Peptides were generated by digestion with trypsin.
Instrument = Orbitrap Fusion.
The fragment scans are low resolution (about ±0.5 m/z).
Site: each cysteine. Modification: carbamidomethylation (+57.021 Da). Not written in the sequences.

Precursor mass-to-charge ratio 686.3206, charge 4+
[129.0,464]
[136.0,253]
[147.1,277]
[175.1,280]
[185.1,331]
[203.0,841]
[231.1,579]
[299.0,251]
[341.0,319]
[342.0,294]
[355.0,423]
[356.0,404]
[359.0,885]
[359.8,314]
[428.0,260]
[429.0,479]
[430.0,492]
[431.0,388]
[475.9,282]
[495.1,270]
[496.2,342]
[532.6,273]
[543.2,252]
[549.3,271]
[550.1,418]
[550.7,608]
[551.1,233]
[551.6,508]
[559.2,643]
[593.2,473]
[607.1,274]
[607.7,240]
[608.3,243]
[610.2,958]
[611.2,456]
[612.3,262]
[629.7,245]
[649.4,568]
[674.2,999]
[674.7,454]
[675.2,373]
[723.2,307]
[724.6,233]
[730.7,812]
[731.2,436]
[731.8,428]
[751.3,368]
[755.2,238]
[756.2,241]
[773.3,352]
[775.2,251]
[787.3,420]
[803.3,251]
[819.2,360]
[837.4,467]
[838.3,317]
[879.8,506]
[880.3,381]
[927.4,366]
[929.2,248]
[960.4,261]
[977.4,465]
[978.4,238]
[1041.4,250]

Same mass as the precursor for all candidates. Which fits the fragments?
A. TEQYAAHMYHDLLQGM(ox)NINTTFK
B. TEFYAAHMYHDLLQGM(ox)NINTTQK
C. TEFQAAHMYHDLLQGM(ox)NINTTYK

A, that is, TEQYAAHMYHDLLQGM(ox)NINTTFK. Series b and y, matched ions: 15 for A, 8 for B and 6 for C.

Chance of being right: 99%
Peaks accounted for: 136.0 = Y immonium, 147.1 = y1, 203.0 = a2, 231.1 = b2, 359.0 = b3, 496.2 = y4, 550.1 = y14+++, 593.2 = b5, 610.2 = y5, 611.2 = y5 iso1, 674.2 = b11++ or b17+++, 723.2 = y6, 730.7 = b12++, 756.2 = y13++, 787.3 = b13++, 837.4 = y7, 838.3 = y7 iso1, 879.8 = b15++, 1041.4 = y9